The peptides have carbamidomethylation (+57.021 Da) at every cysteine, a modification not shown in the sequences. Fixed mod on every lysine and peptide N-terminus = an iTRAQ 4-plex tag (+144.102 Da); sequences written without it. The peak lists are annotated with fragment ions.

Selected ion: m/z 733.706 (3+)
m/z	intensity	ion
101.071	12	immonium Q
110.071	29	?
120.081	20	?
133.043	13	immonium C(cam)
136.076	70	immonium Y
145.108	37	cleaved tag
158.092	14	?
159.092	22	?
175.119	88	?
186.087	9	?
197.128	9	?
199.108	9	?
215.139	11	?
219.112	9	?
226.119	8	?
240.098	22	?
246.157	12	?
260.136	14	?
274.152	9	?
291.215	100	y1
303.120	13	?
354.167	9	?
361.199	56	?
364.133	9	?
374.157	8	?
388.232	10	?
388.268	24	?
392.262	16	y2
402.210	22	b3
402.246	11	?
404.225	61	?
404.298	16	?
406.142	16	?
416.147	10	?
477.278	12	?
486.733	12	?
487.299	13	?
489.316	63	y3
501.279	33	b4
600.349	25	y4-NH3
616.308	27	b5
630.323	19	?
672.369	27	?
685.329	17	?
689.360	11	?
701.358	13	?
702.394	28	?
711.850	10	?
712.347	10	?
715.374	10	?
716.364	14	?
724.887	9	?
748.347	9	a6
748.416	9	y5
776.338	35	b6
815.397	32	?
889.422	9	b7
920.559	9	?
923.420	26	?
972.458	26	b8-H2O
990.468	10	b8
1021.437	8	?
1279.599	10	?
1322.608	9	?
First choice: AADVDCLTLGQYMQPTK (secure)
Modifications: only the fixed ones; Chemical formula: C89[13C]6H155N23[15N]2O30S2; Matched intensity: 38%; Backbone bonds with an ion: 10 of 16; From protein: Lipoyl synthase, mitochondrial (Lias, Q99M04); Position in protein: 297-313; Species: Mus musculus; Neutral mass: 2198.096 Da; Order not shown by the fragments: A1-D3, L9-Y12, M13-Q14

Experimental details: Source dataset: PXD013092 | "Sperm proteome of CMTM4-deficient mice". Sample source (organism): Mus musculus. Sample details: material: sperm; itraq mix: Cmtm4 knockout and wild type. Protein digestion was performed with trypsin. Mass spectrometer used: Q Exactive.